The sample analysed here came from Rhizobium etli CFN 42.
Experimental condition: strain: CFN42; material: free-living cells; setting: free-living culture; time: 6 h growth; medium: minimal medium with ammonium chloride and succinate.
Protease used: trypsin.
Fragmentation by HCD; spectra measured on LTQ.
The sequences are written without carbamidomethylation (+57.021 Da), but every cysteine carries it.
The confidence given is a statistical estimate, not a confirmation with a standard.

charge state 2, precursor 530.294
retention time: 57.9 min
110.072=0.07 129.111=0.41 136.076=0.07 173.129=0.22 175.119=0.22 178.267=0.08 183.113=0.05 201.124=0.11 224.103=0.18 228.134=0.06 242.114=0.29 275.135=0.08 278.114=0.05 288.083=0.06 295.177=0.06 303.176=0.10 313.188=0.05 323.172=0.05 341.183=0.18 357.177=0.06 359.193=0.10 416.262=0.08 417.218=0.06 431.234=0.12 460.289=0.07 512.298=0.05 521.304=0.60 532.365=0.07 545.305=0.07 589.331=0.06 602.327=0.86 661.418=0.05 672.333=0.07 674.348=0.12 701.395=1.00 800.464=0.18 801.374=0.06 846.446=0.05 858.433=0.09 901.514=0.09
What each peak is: 701.395 [y6]; 602.327 [y5]; 242.114 [b3-H2O]; 175.119 [y1]; 173.129 [internal TV-CO]; 341.183 [b4-H2O]; 800.464 [y7]; 201.124 [internal TV]; 303.176 [y2]; 359.193 [b4]; 901.514 [y8]; 416.262 [y3]; 545.305 [y4]; 183.113 [internal TV-H2O]
Rank 1: GTTVVGEIQR, 99%
Modified residues: none
Calculated mass: 1058.5720 Da
Explained intensity: 56%
Cleavages seen: 8 of 9
Protein's organism: Rhizobium etli